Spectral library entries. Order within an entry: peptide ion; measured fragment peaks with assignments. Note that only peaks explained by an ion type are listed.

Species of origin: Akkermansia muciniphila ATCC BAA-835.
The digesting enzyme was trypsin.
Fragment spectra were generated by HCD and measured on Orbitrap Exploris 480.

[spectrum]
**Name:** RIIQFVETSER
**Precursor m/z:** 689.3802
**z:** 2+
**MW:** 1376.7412
m/z;Height;ion
112.087;5;Imm-R-NH3
120.081;7;Imm-F
157.109;6;y1-H2O
158.092;8;y1-NH3
175.119;39;y1
287.133;5;y2-NH3
352.160;5;y6-NH3++
374.167;4;y3-NH3
492.240;18;y4
511.335;4;b4
680.371;30;p-H2O++
680.865;100;p-NH3++
757.475;8;b6
858.515;4;a7
867.413;6;y7
886.516;23;b7
987.573;5;b8
995.475;7;y8
1074.592;5;b9
1108.564;11;y9
1175.639;8;a10
1203.639;20;b10
1221.640;16;y10
Confidence: 99%

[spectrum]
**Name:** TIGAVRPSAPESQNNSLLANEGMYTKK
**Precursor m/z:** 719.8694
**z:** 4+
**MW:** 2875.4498
m/z;Height;ion
101.071;7;Imm-Q
129.102;4;y1-H2O
143.118;4;IG-CO internal
147.113;3;y1
171.113;6;IG internal
187.144;100;a2
215.139;16;b2
272.160;3;b3
384.237;5;GAVR internal
539.320;4;y4
577.798;3;y10++
727.380;7;y6
791.895;2;y14++
853.495;6;b9
856.426;5;y7
888.120;22;y25+++
970.467;12;y8
1012.484;2;y18++
1024.481;3;y9-NH3
1041.503;23;y9
1154.586;19;y10
1267.670;6;y11
1354.709;5;y12
Confidence: 98%